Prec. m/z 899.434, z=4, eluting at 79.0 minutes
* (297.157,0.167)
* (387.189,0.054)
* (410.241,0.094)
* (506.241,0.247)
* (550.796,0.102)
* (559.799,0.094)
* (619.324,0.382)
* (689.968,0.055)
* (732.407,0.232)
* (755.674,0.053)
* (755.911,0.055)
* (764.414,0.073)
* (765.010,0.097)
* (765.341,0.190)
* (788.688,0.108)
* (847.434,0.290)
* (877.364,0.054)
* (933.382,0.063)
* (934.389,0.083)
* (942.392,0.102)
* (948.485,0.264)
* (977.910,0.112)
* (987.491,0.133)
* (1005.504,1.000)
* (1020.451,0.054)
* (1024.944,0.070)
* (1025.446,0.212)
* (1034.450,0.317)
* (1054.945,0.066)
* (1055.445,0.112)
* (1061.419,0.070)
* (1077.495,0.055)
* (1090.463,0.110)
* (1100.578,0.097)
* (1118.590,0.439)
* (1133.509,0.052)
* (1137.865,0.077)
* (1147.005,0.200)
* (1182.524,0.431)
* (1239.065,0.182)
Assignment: AIMDC(cam)GFEHPSEVQHESIPQAILGTDIVC(pam)QAK
Posterior probability: 35%
Could also be: something unlisted, 65%
Precursor neutral mass: 3593.707 Da
Peaks accounted for: 1005.504 -> y9 | 1118.590 -> y10 | 1182.524 -> b21^2 | 619.324 -> y5 | 1034.450 -> b18^2 | 847.434 -> y7 | 948.485 -> y8 | 732.407 -> y6 | 1025.446 -> b18-H2O^2 | 1147.005 -> b20^2 | 765.341 -> b20^3 iso1 | 1239.065 -> b22^2 | 297.157 -> int(PQA) | 987.491 -> y9-H2O | 977.910 -> b17^2 | 788.688 -> b21^3 | 550.796 -> y10-H2O^2 | 765.010 -> b20^3 | 1100.578 -> y10-H2O | 410.241 -> int(IPQA) | 559.799 -> y10^2 | 934.389 -> b16^2 | 764.414 -> y14^2 | 1061.419 -> b9 | 689.968 -> b18^3 | 387.189 -> int(LGTD)

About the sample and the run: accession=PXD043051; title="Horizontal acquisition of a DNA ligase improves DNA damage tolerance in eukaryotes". Sample species: Adineta vaga. Recorded for this sample: material: whole animal soluble protein extract. Digestion enzyme: trypsin. MS/MS acquired on timsTOF Pro.